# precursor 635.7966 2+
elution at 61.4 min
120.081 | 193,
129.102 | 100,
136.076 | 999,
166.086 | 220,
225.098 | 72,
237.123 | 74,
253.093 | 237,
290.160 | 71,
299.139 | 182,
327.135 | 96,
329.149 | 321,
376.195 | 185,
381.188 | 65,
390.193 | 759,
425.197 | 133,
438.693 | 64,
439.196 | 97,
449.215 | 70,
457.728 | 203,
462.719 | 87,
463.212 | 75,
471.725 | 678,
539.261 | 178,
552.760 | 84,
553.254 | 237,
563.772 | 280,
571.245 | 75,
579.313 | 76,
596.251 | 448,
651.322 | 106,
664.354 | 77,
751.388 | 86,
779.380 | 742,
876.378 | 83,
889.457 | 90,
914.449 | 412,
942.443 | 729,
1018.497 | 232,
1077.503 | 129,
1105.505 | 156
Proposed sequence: DHERLQYYF - firm
Modifications: none
Calculated monoisotopic mass: 1269.5778 Da
Explained intensity: 74%
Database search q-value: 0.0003
Protein match: NBAS subunit of NRZ tethering complex (NBAS, A2RRP1)
Organism: Homo sapiens
Assigned peaks: y1 +F (166.086) | y2 +Y (329.149) | y6 (889.457) | y7 +E (1018.497) | b2 +DH (253.093) | b5 +ERL (651.322) | b6 +Q (779.380) | b6²⁺ (390.193) | b7 +Y (942.443) | b7²⁺ (471.725) | b8 +Y (1105.505) | b8²⁺ (553.254) | b6-H2O²⁺ (381.188) | b7-H2O²⁺ (462.719) | b7-NH3²⁺ (463.212) | a2 (225.098) | a6 (751.388) | a7 (914.449) | int YY-CO (299.139) | int YY (327.135) | F immonium (120.081) | Y immonium (136.076)

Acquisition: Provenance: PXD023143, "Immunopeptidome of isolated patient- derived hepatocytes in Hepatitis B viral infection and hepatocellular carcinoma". Species of origin: Homo sapiens. The sample: extract: HLA-I bound peptides (immunoprecipitation). Digestion enzyme: none used. Run on Orbitrap Fusion Lumos, fragmented with HCD.